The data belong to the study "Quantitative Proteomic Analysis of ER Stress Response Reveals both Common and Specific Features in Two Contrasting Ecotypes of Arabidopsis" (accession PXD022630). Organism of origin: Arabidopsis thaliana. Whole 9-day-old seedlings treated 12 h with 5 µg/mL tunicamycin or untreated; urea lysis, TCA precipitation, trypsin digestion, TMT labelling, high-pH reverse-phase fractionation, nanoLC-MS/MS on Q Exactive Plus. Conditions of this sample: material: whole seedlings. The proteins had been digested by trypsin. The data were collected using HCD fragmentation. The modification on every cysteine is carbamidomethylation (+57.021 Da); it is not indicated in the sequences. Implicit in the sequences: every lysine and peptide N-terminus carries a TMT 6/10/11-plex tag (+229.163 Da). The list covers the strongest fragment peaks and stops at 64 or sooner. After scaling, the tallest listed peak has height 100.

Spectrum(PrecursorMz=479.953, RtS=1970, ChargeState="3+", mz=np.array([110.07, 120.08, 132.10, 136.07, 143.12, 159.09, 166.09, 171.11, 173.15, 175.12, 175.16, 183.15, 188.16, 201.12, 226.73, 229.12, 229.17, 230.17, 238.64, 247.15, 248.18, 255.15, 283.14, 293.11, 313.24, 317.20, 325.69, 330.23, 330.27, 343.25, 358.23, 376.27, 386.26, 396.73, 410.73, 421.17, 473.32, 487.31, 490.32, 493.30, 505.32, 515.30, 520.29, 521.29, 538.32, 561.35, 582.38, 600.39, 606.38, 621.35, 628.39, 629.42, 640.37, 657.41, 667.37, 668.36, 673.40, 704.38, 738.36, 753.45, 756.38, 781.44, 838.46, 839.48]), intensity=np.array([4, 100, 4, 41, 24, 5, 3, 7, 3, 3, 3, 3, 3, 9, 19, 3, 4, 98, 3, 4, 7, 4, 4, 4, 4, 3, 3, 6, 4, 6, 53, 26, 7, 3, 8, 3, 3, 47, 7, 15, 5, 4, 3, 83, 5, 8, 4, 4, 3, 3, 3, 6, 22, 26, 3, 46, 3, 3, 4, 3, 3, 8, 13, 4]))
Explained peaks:
120.08: imm(F)
136.07: imm(Y)
143.12: internal LG-CO
171.11: internal LG
230.17: cleaved tag
330.23: a1
358.23: b1
376.27: y1
487.31: y2
493.30: a2
521.29: b2
582.38: y3-H2O
600.39: y3
640.37: a3
657.41: y4
668.36: b3
753.45: a4
781.44: b4
838.46: b5
839.48: b5 isotope
Candidate sequences:
* QYFLGLE(-h2o)K	85%
Modified residues: dehydration on E7 | Molecular formula: C64[13C]8H110N12[15N]2O16 | Monoisotopic mass: 1436.8433 Da | Source protein: Photosystem I chlorophyll a/b-binding protein 3-1, chloroplastic (LHCA3, Q9SY97) | Position in protein: 183-190 | Taxon: Arabidopsis thaliana | Residues the ladder does not order: none